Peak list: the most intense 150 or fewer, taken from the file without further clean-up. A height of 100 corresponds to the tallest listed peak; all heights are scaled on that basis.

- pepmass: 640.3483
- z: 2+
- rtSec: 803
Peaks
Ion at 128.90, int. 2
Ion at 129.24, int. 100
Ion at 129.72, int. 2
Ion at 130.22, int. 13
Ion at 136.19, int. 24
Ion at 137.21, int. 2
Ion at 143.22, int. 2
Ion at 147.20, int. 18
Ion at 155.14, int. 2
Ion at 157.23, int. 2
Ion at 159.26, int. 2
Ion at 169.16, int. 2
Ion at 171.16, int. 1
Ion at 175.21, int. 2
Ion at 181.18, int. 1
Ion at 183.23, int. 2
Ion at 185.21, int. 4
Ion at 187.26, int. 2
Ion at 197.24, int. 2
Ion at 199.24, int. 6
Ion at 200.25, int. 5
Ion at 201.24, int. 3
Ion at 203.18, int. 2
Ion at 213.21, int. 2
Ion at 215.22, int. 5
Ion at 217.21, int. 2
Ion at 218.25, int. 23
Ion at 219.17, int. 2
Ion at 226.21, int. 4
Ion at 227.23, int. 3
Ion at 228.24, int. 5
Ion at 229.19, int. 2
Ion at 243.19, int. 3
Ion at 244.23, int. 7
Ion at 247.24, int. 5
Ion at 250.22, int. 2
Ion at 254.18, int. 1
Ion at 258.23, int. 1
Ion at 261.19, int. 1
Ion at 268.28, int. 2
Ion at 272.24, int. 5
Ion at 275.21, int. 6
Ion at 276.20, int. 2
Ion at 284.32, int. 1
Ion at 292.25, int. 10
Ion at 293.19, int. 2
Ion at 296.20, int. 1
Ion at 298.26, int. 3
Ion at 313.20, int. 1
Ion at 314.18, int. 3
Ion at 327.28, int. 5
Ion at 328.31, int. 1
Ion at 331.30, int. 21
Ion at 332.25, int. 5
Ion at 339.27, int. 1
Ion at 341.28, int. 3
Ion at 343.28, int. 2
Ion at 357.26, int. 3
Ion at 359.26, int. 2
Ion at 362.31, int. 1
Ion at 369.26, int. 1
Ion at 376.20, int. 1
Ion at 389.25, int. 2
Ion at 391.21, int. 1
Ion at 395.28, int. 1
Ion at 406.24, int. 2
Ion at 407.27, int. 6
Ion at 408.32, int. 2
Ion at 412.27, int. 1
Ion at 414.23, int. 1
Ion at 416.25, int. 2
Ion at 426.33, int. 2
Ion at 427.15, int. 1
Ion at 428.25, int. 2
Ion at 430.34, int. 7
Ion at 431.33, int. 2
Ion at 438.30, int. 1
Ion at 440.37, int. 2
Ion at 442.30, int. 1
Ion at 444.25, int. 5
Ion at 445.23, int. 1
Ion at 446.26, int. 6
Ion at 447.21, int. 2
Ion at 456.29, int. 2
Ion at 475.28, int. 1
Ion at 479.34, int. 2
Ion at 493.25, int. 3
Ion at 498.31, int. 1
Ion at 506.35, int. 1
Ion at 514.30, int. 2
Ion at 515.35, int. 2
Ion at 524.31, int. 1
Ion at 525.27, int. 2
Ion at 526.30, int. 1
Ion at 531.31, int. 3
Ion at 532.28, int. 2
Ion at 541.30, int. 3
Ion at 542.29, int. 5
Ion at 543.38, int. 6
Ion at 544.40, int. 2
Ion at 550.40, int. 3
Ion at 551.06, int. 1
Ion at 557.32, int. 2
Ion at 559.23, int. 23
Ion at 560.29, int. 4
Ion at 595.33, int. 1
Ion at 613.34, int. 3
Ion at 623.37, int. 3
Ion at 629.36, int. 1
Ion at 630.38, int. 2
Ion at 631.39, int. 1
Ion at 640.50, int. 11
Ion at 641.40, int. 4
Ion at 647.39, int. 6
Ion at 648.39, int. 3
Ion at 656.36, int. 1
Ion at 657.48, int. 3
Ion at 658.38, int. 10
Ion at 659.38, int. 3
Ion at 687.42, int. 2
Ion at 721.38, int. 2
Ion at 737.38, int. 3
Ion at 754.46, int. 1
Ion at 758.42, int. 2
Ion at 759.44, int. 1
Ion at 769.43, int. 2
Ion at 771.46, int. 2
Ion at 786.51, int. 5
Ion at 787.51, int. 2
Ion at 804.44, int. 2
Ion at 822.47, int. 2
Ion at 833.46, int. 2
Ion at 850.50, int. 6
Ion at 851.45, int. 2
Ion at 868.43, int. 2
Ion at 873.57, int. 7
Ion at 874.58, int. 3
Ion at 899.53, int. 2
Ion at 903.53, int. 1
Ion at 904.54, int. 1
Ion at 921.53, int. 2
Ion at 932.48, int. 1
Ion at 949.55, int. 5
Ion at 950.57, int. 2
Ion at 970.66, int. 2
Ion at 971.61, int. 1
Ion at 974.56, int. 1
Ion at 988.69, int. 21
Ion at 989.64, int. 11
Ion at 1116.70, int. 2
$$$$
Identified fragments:
ion	m/z
y1-H2O	129.24
y10²⁺	559.23
y2	218.25
y9	988.69
y3	331.30
y1	147.20
y9 13C	989.64
b2	292.25
y4	430.34
y8	873.57
b3	407.27
y5	543.38
b7	850.50
b2-NH3	275.21
b8	949.55
y7	786.51
b5	623.37
y6	657.48
y8 13C	874.58
b6	737.38
b8 13C	950.57
y4 13C	431.33
b7-NH3	833.46
b7 13C	851.45
y7 13C	787.51
b3-H2O	389.25
b3 13C	408.32
y5 13C	544.40
First choice: YKDSENLVIAK (confidence 99%)
Modifications: none | Intensity explained: 48% | Protein match: Protein disulfide-isomerase (LOC551435, A0A7M7SQD3) | Taxon: Apis mellifera | Order not shown by the fragments: none

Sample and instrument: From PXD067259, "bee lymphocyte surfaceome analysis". Species sampled: Apis mellifera. Sample conditions: material: hemocytes; extract: cell-surface tryptic shaving peptides. Digested with trypsin. Fragmentation: HCD; instrument: Orbitrap Exploris 240. Fragment m/z values are accurate only to about 0.5.